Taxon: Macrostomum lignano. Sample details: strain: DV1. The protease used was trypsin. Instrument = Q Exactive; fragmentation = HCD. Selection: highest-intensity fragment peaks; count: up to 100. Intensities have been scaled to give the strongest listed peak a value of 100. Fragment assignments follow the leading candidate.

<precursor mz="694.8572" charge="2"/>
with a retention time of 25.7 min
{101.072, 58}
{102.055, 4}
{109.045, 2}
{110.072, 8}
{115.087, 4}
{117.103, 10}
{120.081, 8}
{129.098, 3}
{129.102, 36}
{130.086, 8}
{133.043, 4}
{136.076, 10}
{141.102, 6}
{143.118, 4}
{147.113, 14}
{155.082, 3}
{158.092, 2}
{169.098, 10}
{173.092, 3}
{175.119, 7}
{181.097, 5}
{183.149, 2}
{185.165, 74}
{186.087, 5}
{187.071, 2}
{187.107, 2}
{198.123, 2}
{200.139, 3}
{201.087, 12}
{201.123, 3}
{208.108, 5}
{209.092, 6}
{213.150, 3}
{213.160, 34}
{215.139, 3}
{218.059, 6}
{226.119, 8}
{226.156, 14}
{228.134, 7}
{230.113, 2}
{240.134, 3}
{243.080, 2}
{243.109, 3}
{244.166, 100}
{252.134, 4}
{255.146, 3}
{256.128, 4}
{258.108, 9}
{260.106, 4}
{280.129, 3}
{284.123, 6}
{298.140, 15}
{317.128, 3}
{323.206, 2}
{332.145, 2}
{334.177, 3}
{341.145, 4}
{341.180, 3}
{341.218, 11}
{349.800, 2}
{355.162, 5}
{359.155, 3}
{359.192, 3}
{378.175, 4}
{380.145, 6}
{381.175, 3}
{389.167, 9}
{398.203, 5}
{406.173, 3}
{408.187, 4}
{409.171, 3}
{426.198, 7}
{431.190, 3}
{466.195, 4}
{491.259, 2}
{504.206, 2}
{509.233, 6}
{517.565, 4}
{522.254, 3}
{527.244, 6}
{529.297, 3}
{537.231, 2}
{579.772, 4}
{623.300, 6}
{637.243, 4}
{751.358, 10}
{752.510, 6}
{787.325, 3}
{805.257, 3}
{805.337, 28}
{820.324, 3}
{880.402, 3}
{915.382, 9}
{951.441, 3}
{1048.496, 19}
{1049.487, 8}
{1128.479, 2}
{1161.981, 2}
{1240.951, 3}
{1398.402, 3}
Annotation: y1 147.113; y2 244.166; y3 359.192; y4 522.254; y5 623.300; y7 751.358; y8 880.402; y9 951.441; y10 1048.496; b2 213.160; b3 341.218; y1-H2O 129.102; y1-NH3 130.086; y2-H2O 226.156; y3-H2O 341.180; y11-H2O 2+ 579.772; b3-H2O 323.206; a2 185.165; int. GAT 230.113; int. AEG 258.108; int. PAE-H2O 280.129; int. PAE 298.140; int. PAEG 355.162; int. EGAT 359.155; int. TYD 380.145; int. QPAE 426.198; int. PAEGAT 527.244; Q immonium 101.072; E immonium 102.055; Y immonium 136.076
Ranking: {"LVQPAEGATYDPK": "near certain"}
Modified residues: none; Monoisotopic mass: 1387.6983 Da; Mass error: +1.1 ppm; Share of listed intensity explained: 59%; Bonds covered: 10 of 12; Residues whose order the peaks leave open: L1-V2, G7-A8